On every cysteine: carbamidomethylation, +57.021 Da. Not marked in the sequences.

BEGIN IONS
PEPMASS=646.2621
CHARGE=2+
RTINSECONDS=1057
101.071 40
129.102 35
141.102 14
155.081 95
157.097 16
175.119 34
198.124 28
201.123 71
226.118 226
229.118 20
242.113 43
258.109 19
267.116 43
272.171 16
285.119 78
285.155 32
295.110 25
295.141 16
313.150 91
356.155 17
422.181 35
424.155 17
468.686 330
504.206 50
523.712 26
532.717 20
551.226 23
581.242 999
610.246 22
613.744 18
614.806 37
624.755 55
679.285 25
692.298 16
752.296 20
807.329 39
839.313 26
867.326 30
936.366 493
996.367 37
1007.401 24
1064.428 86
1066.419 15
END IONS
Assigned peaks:
* 175.119 = y1
* 422.181 = y3
* 551.226 = y4
* 679.285 = y5
* 839.313 = y6
* 936.366 = y7
* 468.686 = y7^2+
* 1007.401 = y8
* 504.206 = y8^2+
* 1064.428 = y9
* 532.717 = y9^2+
* 581.242 = y10^2+
* 285.119 = b3
* 356.155 = b4
* 523.712 = y9-H2O^2+
* 155.081 = internal PG
* 226.118 = internal PGA
* 258.109 = internal QE
* 101.071 = Q immonium
Best hit: [Carbamyl]-SPGAPCQECSR [99%]
Formula: C48H78N18O20S2; Calculated monoisotopic mass: 1290.5081 Da; Error: +1.2 ppm; Intensity explained: 78%; Backbone bonds with an ion: 9 of 10

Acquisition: The sample was taken from Homo sapiens. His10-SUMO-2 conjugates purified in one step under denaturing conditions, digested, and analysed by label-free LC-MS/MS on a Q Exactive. The sample: strain: U2OS; treatment: untreated; time: 0 h; extract: His10-SUMO-2 conjugate purification (denaturing). The proteins had been digested by trypsin. MS/MS fragmentation: HCD.